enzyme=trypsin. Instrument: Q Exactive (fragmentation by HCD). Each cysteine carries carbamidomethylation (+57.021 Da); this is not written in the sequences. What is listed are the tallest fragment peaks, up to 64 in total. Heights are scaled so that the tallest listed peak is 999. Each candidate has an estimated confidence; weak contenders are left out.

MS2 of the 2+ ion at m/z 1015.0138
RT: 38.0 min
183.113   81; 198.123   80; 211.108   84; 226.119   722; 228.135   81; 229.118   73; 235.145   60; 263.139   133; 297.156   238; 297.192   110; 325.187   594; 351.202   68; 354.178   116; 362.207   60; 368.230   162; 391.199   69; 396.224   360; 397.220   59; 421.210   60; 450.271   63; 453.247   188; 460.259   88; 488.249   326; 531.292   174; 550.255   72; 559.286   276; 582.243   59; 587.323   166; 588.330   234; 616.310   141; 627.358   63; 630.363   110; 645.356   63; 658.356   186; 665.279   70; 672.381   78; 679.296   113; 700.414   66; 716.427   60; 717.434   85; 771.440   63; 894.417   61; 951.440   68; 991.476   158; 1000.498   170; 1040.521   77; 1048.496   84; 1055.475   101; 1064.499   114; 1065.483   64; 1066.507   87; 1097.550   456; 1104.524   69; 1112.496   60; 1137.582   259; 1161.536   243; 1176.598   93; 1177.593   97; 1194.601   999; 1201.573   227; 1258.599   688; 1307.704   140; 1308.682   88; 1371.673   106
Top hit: none found
Precursor neutral mass: 2028.013 Da